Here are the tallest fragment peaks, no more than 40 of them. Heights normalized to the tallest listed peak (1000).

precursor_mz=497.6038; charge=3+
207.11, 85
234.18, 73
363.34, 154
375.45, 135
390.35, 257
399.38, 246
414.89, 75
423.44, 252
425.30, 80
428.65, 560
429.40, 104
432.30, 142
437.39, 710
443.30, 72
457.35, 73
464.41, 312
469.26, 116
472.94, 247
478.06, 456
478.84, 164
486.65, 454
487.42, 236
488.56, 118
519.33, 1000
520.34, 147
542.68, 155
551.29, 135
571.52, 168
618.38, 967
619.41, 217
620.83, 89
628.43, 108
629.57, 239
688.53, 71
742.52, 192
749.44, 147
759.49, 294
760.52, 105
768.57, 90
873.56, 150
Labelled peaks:
m/z 234.18: y2 +SK
m/z 390.35: y4 +GV
m/z 519.33: y5 +E
m/z 618.38: y6 +V
m/z 749.44: y7 +M
m/z 375.45: y7^2+
m/z 432.30: y8^2+ +N
m/z 464.41: y13^3+
m/z 628.43: b6
m/z 742.52: b7 +N
m/z 873.56: b8 +M
m/z 437.39: b8^2+
m/z 486.65: b9^2+ +V
m/z 551.29: b10^2+ +E
m/z 629.57: b12^2+ +GV
m/z 423.44: y8-18^2+
m/z 478.06: b9-18^2+
m/z 520.34: y5 isotope
m/z 619.41: y6 isotope
Candidate peptides:
#1 TRSLLGNMVEGVSK (99%)
Calculated monoisotopic mass: 1489.7923 Da
Error: -1.8 ppm
Matched intensity: 65%
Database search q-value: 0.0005
Protein: Large ribosomal subunit protein uL6 (rplF, P46898)
Species: Bacillus subtilis
Residues the ladder does not order: R2-G6, G11-V12, S13-K14

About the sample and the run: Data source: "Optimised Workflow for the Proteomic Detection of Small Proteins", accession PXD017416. Sample origin: Bacillus subtilis subsp. subtilis str. 168. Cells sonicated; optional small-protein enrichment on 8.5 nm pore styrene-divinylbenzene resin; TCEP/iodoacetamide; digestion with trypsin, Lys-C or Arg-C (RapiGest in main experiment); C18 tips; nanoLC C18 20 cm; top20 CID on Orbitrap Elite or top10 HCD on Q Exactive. Conditions of this sample: strain: 168 trp+; material: cells (intracellular proteins); extract: Lys-C digest; method: LTQ Orbitrap Elite, CID. Peptides were produced with trypsin as the protease. Peptides were fragmented with CID. The fragment scans are low resolution (about ±0.5 m/z).